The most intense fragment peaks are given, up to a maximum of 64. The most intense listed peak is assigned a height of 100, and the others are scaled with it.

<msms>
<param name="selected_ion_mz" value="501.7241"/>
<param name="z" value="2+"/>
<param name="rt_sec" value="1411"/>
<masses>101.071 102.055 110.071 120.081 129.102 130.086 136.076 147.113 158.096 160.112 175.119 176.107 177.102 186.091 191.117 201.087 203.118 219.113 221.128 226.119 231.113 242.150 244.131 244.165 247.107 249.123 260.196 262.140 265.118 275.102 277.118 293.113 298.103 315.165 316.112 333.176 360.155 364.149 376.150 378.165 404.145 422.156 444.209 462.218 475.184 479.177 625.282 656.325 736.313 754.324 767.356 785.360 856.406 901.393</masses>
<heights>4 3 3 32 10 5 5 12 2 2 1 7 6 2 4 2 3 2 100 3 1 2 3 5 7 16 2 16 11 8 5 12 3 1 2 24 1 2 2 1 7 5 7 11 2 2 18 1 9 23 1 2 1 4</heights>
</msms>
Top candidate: TFEYEADK
How sure: very high, 99%
Modifications: none; Elemental formula: C45H63N9O17; Theoretical neutral mass: 1001.4342 Da; Explained intensity: 85%; Bonds covered: 7 of 7; Precursor neutral mass: 1001.434 Da; Order taken from the database: none
Labelled peaks: 102.06 (immonium E); 120.08 (immonium F); 129.10 (y1-18); 130.09 (y1-17); 136.08 (immonium Y); 147.11 (y1); 201.09 (internal EA); 221.13 (a2); 231.11 (b2-18); 244.13 (y2-18); 249.12 (b2); 262.14 (y2); 265.12 (internal EY-28); 275.10 (internal EY-18); 277.12 (internal FE); 293.11 (internal EY); 298.10 (internal EAD-18); 315.17 (y3-18); 316.11 (internal EAD); 333.18 (y3); 360.16 (b3-18); 364.15 (internal YEA); 378.17 (b3); 404.15 (internal EYE-18); 422.16 (internal EYE); 444.21 (y4-18); 462.22 (y4); 479.18 (internal YEAD); 625.28 (y5); 736.31 (y6-18); 754.32 (y6); 901.39 (y7)

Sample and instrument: Experimental condition: run type: standard. Fragment ions were generated by HCD. Source: synthetic peptides.